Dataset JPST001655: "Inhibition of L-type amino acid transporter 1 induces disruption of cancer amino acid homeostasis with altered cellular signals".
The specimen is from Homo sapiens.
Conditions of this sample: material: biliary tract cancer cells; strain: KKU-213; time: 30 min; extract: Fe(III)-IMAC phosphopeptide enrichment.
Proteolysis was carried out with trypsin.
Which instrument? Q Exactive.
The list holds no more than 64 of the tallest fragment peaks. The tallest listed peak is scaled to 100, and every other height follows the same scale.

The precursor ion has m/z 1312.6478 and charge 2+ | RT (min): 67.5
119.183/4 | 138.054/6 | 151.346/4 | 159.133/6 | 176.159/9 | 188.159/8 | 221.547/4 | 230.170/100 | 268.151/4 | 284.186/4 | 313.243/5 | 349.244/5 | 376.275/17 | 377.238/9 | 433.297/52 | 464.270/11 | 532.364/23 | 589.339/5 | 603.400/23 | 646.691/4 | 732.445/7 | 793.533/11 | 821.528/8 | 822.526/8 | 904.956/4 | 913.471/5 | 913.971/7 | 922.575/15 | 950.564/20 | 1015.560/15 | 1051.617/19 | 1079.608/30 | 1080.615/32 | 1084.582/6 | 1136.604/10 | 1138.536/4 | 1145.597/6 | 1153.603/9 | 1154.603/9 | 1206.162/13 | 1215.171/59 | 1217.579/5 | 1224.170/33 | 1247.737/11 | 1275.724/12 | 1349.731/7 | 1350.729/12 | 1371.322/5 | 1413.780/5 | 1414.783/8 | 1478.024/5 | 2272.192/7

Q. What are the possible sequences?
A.
1) (tmt)-FSK(tmt)EEPVS(ph)S(ph)GPEEAVGK(tmt): 99%

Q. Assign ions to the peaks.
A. 230.170 whole tag; 433.297 y2+; 1080.615 b5+ 13C; 1079.608 b5+; 532.364 y3+; 603.400 y4+; 950.564 b4+; 1051.617 a5+; 376.275 y1+; 1015.560 y8+; 922.575 a4+; 1275.724 b7+; 793.533 a3+; 1247.737 a7+; 464.270 b2+; 377.238 b1+; 822.526 b3+ 13C; 821.528 b3+; 732.445 y5+; 1084.582 y9-H3PO4+; 349.244 a1+

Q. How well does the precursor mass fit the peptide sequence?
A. Calculated m/z: 1312.6469; error: +0.7 ppm.

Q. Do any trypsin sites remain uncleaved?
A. The enzyme failed to cut after K3, giving a count of 1.

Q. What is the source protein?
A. Nucleolar protein 56 (NOP56, O00567), residues 562 to 578.

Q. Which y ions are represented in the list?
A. y1, y2, y3, y4, y5 and y8.